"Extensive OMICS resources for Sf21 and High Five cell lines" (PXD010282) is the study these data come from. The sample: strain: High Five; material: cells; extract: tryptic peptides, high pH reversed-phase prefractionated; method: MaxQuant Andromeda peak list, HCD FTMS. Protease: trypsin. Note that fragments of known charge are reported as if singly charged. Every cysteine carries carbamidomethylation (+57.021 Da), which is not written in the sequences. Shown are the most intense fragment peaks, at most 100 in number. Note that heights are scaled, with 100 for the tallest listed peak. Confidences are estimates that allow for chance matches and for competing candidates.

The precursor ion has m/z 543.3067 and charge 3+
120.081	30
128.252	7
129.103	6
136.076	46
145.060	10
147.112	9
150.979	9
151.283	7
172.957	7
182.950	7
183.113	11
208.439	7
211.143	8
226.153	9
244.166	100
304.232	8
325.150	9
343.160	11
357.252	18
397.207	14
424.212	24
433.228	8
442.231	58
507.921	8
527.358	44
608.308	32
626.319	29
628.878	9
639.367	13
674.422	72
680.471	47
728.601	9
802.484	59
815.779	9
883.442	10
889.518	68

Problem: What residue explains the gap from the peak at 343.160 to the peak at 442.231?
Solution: Delta = 99.071; match: valine (V) (residue mass 99.068).

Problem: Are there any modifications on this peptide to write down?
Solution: No modifications to list.

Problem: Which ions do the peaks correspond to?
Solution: 147.112 [y1], 244.166 [y2], 357.252 [y3], 527.358 [y5], 674.422 [y6], 802.484 [y8], 889.518 [y9], 343.160 [b3], 442.231 [b4], 626.319 [b6], 883.442 [b9], 129.103 [y1-H2O], 226.153 [y2-H2O], 325.150 [b3-H2O], 424.212 [b4-H2O], 608.308 [b6-H2O], 145.060 [internal SG], 211.143 [internal LP], 120.081 [imm F]

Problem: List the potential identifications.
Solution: {"QVDVPSLSGAFGILPK": "very strong"}